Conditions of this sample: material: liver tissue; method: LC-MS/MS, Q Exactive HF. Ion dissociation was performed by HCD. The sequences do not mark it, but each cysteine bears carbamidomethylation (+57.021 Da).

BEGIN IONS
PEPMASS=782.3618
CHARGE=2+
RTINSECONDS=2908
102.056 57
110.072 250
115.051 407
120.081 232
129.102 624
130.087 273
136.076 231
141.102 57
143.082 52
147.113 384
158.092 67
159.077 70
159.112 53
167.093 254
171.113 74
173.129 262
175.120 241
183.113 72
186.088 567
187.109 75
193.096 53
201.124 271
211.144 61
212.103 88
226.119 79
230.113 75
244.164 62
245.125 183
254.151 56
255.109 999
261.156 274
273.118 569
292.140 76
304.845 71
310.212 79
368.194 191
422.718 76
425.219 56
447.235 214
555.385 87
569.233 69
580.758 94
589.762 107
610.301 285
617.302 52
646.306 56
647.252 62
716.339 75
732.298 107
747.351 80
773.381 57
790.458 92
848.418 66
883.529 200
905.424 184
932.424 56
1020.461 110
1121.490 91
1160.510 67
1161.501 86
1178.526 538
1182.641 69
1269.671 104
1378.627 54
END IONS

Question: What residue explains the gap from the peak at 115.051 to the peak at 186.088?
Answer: Gap: 71.037 | Match: alanine (A) | Residue mass: 71.037

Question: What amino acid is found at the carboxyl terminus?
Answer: Lysine, written K.

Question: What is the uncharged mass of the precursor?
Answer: The calculation (m/z − 1.00728) × 2 returns 1562.709 Da.

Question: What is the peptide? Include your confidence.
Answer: [Carbamyl]-AASLGTDGTHYWNK, probability 0.99

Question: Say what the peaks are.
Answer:
| m/z | ion |
|---|---|
| 147.113 | y1 |
| 261.156 | y2 |
| 447.235 | y3 |
| 610.301 | y4 |
| 747.351 | y5 |
| 848.418 | y6 |
| 905.424 | y7 |
| 1020.461 | y8 |
| 1121.490 | y9 |
| 1178.526 | y10 |
| 589.762 | y10^2 |
| 646.306 | y11^2 |
| 1378.627 | y12 |
| 115.051 | b1 |
| 186.088 | b2 |
| 273.118 | b3 |
| 129.102 | y1-H2O |
| 130.087 | y1-NH3 |
| 1160.510 | y10-H2O |
| 1161.501 | y10-NH3 |
| 580.758 | y10-H2O^2 |
| 716.339 | y13-H2O^2 |
| 255.109 | b3-H2O |
| 368.194 | b4-H2O |
| 425.219 | b5-H2O |
| 158.092 | a2 |
| 245.125 | a3 |
| 159.077 | int(AS) |
| 171.113 | int(LG) |
| 173.129 | int(SL-CO) |
| 183.113 | int(SL-H2O) |
| 201.124 | int(SL) |
| 110.072 | imm. H |
| 136.076 | imm. Y |

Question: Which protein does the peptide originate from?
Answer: Dihydropyrimidinase (DPYS, Q14117), residues 274 to 287.

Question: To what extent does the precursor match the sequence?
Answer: A theoretical m/z of 782.3630 puts the error at -1.5 ppm.

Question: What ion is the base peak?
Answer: That peak, m/z 255.109, is b3-H2O: the first 3 residues (AAS), charge 1+ after loss of water.

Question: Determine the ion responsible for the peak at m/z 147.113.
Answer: At m/z 147.113 the ion is y1, which denotes the last residue (K), charge 1+.